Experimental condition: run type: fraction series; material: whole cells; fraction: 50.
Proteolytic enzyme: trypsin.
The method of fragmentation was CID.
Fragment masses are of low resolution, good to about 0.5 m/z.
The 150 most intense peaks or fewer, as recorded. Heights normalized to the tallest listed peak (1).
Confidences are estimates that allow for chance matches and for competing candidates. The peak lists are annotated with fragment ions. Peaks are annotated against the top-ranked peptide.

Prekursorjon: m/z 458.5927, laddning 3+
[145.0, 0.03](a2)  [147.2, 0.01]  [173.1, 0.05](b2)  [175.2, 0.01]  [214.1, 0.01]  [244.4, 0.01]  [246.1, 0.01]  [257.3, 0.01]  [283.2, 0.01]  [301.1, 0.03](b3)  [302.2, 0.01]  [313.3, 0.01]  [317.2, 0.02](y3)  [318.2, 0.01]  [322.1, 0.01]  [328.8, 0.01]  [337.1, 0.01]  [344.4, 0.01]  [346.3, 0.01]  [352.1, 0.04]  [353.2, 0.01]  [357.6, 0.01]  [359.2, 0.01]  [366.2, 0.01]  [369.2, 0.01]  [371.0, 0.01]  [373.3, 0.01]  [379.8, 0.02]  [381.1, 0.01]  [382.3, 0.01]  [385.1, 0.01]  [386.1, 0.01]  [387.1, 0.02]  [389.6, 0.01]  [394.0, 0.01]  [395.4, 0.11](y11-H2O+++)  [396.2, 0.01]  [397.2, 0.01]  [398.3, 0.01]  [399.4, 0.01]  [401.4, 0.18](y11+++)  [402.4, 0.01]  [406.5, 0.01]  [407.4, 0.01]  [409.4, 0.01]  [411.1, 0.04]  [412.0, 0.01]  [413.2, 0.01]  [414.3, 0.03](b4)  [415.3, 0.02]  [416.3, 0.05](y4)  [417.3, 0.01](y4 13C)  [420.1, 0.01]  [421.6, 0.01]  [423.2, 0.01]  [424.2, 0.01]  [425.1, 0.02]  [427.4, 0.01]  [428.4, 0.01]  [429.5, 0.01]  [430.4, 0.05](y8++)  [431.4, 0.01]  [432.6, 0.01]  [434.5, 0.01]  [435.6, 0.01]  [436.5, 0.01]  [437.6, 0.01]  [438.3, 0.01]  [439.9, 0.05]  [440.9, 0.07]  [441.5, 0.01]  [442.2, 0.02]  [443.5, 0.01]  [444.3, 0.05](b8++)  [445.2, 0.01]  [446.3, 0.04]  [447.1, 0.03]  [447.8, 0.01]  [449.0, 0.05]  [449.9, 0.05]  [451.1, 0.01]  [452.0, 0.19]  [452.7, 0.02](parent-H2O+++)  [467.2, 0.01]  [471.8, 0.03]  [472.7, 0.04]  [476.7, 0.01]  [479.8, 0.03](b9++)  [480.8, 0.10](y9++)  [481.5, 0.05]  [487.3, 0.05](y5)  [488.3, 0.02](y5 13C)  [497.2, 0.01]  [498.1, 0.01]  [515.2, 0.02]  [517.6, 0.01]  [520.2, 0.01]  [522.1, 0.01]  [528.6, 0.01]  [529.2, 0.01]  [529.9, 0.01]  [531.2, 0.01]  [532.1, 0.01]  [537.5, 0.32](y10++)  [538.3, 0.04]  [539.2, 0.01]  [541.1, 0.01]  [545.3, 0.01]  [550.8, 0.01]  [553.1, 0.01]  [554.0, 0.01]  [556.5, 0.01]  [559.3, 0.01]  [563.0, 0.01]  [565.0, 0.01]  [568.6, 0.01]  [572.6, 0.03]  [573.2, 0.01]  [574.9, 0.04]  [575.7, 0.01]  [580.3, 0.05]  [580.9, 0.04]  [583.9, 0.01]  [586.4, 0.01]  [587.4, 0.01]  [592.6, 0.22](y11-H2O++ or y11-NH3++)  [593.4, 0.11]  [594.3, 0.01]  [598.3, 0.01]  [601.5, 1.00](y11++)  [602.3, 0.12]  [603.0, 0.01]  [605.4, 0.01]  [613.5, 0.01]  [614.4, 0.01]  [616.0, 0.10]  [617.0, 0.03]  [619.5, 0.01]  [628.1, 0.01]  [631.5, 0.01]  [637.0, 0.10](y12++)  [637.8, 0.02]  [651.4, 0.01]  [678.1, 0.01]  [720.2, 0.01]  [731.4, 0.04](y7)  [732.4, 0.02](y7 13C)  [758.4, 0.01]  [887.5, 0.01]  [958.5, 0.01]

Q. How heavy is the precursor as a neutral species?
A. Computed: 1372.756 Da. Method: (m/z − 1.00728) × 3.

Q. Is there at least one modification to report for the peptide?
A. No modification to report.

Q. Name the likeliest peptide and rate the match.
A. TAQLTKDEAVAVK
Estimated probability: 99%
Lower-ranked matches: nothing close